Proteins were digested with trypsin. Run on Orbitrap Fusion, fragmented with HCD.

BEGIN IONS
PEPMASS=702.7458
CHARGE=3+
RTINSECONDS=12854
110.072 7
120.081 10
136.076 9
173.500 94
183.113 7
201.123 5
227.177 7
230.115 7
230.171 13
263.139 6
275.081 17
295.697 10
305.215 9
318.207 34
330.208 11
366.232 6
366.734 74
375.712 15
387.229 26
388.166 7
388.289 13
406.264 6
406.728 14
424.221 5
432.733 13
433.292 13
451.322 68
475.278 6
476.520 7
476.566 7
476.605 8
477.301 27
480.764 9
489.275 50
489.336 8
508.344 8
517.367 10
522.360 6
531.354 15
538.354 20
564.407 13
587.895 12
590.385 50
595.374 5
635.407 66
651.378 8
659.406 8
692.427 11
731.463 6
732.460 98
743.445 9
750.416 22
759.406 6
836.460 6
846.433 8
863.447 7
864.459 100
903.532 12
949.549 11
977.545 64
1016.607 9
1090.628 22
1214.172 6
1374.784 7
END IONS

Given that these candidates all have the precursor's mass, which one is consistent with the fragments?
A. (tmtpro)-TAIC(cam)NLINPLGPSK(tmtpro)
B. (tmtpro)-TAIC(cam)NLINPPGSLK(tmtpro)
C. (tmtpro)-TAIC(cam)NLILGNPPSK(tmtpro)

C

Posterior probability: 0.99
Explained peaks:
ion	m/z
b5	864.459
y4	732.460
y4(2+)	366.734
y1	451.322
y3	635.407
b6	977.545
b3	590.385
y3(2+)	318.207
b2	477.301
b7	1090.628
b4	750.416
y2	538.354
C(cam)N internal	275.081
y6	903.532
a6	949.549
cleaved tag	305.215
y7	1016.607
b10	1374.784
IC(cam)N internal	388.166
LI internal	227.177
b1	406.264
a5	836.460